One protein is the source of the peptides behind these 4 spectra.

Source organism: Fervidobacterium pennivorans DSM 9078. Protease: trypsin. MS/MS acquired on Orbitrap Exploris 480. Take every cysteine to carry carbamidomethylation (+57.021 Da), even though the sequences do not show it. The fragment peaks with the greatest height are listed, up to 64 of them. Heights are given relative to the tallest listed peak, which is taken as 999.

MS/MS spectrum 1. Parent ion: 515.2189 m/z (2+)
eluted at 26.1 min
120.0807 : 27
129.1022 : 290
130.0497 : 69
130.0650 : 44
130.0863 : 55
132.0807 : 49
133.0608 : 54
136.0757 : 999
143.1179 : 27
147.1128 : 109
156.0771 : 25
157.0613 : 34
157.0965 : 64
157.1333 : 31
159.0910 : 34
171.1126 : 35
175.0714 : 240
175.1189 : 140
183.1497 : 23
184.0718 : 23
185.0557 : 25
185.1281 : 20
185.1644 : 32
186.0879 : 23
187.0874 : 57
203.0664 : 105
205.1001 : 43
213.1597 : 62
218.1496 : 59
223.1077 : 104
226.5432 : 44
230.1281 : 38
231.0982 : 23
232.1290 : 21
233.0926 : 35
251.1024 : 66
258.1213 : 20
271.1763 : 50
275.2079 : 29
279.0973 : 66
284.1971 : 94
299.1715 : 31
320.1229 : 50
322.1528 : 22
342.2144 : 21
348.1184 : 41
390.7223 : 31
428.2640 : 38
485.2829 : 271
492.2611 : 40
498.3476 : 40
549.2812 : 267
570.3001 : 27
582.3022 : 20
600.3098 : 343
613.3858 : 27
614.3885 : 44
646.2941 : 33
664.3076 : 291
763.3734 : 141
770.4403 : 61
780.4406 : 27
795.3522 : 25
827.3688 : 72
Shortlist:
1) DSYDGGLM(ox)R, high
Peak labels: 136.0757 is Y immonium | 143.1179 is internal GL-CO | 171.1126 is internal GL | 175.0714 is a2 | 175.1189 is y1 | 185.0557 is b2-H2O | 203.0664 is b2 | 223.1077 is internal SY-CO | 233.0926 is internal SY-H2O | 251.1024 is internal SY | 279.0973 is internal YD | 322.1528 is y2 | 348.1184 is b3-H2O | 428.2640 is y4-CH4SO | 485.2829 is y5-CH4SO | 492.2611 is y4 | 549.2812 is y5 | 600.3098 is y6-CH4SO | 646.2941 is y6-H2O | 664.3076 is y6 | 763.3734 is y7-CH4SO | 827.3688 is y7

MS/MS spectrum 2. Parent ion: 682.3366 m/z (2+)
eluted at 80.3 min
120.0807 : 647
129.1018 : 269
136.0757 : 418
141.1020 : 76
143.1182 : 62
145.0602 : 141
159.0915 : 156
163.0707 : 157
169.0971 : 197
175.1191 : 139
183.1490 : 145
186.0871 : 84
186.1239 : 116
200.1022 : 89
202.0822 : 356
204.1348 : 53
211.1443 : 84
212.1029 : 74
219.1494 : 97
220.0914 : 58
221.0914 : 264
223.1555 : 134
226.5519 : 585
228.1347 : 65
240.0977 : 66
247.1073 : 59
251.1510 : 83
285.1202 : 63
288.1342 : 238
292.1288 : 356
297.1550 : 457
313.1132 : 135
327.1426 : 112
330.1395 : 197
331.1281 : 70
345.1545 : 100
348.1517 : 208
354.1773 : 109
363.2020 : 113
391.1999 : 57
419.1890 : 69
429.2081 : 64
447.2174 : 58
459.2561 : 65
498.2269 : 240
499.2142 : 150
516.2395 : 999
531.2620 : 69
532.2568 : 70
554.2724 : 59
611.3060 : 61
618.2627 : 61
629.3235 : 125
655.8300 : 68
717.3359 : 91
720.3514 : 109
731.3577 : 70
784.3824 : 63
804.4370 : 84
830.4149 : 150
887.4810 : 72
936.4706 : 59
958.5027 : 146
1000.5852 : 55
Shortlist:
1) YGAVGTWLPAQGGS, high
Peak labels: 136.0757 is Y immonium | 141.1020 is internal PA-CO | 145.0602 is y2-H2O | 159.0915 is W immonium | 163.0707 is y2 | 169.0971 is internal PA | 183.1490 is internal LP-CO | 186.0871 is internal QG | 200.1022 is internal AQ | 202.0822 is y3-H2O | 211.1443 is internal LP | 220.0914 is y3 | 221.0914 is b2 | 228.1347 is internal GAV | 288.1342 is internal TW | 292.1288 is b3 | 297.1550 is internal PAQ | 327.1426 is internal GTW-H2O | 330.1395 is y4-H2O | 331.1281 is y4-NH3 | 345.1545 is internal GTW | 348.1517 is y4 | 354.1773 is internal PAQG | 363.2020 is a4 | 391.1999 is b4 | 419.1890 is y5 | 498.2269 is y6-H2O | 499.2142 is y6-NH3 | 516.2395 is y6 | 611.3060 is y7-H2O | 629.3235 is y7 | 717.3359 is b7-H2O | 830.4149 is b8-H2O

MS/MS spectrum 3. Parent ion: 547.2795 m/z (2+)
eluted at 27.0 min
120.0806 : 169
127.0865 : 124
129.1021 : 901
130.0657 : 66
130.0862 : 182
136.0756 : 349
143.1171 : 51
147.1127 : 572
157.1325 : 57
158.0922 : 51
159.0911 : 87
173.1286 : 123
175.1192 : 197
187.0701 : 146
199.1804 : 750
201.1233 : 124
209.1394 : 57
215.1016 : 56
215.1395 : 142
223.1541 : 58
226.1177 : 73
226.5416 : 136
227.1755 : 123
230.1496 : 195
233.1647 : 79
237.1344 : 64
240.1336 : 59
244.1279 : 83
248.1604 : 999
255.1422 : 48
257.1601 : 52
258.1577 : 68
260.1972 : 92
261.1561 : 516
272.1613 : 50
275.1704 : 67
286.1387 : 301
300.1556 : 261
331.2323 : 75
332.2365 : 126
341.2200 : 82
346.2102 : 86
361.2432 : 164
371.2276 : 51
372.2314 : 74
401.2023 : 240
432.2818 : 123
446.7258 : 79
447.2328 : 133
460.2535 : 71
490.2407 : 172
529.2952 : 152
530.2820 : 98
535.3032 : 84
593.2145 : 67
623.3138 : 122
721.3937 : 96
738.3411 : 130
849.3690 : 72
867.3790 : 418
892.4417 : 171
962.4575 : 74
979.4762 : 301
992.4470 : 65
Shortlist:
1) LIEDYNAQK, high
Peak labels: 129.1021 is y1-H2O | 130.0862 is y1-NH3 | 136.0756 is Y immonium | 147.1127 is y1 | 199.1804 is a2 | 227.1755 is b2 | 257.1601 is y2-H2O | 275.1704 is y2 | 346.2102 is y3 | 460.2535 is y4 | 623.3138 is y5 | 738.3411 is y6 | 849.3690 is y7-H2O | 867.3790 is y7 | 962.4575 is y8-H2O

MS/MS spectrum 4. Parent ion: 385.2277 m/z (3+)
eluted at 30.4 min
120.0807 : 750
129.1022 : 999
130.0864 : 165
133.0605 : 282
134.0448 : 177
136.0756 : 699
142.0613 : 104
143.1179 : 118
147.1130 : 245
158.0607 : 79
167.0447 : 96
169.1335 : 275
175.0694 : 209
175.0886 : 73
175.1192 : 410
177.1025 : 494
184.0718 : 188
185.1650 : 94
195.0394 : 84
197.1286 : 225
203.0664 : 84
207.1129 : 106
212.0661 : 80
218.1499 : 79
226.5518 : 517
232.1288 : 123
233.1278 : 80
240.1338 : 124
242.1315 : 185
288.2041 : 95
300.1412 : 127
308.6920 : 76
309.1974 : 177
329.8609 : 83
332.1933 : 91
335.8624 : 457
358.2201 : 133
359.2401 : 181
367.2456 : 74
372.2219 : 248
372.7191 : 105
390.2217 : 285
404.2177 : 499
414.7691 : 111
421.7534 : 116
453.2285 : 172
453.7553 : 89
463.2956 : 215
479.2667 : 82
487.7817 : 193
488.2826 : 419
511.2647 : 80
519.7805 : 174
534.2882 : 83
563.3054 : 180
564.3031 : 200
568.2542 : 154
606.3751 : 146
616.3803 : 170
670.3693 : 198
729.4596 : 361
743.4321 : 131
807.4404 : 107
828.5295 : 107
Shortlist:
1) NNPVLKEALR, high
Peak labels: 175.1192 is y1 | 212.0661 is b2-NH3 | 288.2041 is y2 | 308.6920 is y5^2 | 309.1974 is y8^3 | 359.2401 is y3 | 414.7691 is y7^2 | 463.2956 is y8^2 | 488.2826 is y4 | 616.3803 is y5 | 729.4596 is y6 | 828.5295 is y7

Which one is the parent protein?
ABC-type sugar transport system, periplasmic component (Ferpe_1216, H9UCR1).

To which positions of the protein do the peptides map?
LIEDYNAQK (88-96), DSYDGGLMR (187-195), NNPVLKEALR (216-225), YGAVGTWLPAQGGS (335-348).

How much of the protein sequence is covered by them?
10%, that is 42 of 419 residues.